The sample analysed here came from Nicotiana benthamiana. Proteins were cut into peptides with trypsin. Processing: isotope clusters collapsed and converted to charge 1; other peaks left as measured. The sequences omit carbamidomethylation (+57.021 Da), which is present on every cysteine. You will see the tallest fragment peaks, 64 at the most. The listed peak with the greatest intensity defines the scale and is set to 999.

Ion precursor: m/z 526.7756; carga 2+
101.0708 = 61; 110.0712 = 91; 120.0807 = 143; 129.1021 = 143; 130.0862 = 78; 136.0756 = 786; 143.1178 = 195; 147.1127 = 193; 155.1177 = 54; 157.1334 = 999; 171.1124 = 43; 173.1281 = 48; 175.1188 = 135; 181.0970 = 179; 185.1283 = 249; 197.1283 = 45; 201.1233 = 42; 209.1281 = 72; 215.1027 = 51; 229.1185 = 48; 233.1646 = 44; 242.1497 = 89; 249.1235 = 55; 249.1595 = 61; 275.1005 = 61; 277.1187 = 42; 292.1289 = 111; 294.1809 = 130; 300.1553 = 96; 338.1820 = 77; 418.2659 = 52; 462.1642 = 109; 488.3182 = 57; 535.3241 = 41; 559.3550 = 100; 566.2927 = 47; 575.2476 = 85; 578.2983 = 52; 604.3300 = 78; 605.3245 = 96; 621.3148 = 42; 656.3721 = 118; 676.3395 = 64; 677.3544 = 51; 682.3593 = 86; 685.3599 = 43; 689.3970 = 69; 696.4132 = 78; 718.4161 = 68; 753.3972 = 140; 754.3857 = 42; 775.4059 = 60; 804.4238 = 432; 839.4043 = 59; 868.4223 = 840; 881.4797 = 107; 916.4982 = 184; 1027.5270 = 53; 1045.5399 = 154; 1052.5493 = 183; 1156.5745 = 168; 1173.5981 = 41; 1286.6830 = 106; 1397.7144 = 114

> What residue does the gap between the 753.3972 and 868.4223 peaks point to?
The observed gap, 115.0251, agrees with the residue mass of aspartate (D), 115.0269.

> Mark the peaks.
y1 = 147.1127; y2 = 294.1809; y4 = 535.3241; y5 = 682.3593; y6 = 753.3972; y7 = 868.4223; b2 = 185.1283; b3 = 300.1553; y1-H2O = 129.1021; y1-NH3 = 130.0862; y6-CH4SO = 689.3970; y7-CH4SO = 804.4238; a2 = 157.1334; p = 1052.5493; internal DAM[Oxidation]Q = 462.1642; immonium Q = 101.0708; immonium F = 120.0807

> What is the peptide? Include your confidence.
ALDAM[Oxidation]QIFK, 0.99

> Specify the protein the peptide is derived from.
WD-40 repeat-containing protein MSI1 (LOC104227267, A0A1U7WKG1, Nicotiana sylvestris), residues 216 to 224 (other genes whose proteins hold it: 1).